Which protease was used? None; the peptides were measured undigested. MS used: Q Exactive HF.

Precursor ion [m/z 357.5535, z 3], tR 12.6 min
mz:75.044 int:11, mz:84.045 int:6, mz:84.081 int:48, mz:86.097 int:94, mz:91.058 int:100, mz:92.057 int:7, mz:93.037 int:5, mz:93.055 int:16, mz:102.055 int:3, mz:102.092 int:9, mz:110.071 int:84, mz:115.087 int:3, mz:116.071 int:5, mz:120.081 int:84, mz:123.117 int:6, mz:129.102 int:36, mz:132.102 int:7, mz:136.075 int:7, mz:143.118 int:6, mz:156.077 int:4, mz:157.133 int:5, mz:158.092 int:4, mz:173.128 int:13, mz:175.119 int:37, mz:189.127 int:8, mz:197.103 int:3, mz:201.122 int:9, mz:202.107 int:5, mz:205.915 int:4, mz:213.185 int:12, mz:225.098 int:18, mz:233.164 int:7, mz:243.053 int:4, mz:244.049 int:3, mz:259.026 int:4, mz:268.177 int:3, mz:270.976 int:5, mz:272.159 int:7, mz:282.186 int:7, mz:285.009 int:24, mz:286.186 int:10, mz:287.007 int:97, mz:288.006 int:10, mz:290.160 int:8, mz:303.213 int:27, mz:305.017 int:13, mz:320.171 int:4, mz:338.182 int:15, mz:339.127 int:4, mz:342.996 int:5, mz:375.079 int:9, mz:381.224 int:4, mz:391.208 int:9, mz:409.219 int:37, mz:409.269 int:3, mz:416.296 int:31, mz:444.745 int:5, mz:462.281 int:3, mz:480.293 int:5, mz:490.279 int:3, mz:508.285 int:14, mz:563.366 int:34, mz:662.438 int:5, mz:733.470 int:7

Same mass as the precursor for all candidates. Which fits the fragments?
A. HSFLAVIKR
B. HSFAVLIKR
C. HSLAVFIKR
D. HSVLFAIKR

C; HSLAVFIKR.

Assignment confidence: 99%
Matched peaks: immonium K-NH3 = 84.081; immonium L/I = 86.097; immonium H = 110.071; immonium F = 120.081; y1-NH3 = 158.092; SL-CO internal = 173.128; y1 = 175.119; a2 = 197.103; SL internal = 201.122; b2 = 225.098; SLA internal = 272.159; y4 2+ = 282.186; y2-NH3 = 286.186; y2 = 303.213; b3-H2O = 320.171; b3 = 338.182; a4 = 381.224; b4-H2O = 391.208; b4 = 409.219; y3 = 416.296; a5 = 480.293; b5-H2O = 490.279; b5 = 508.285; y4 = 563.366; y5 = 662.438; y6 = 733.470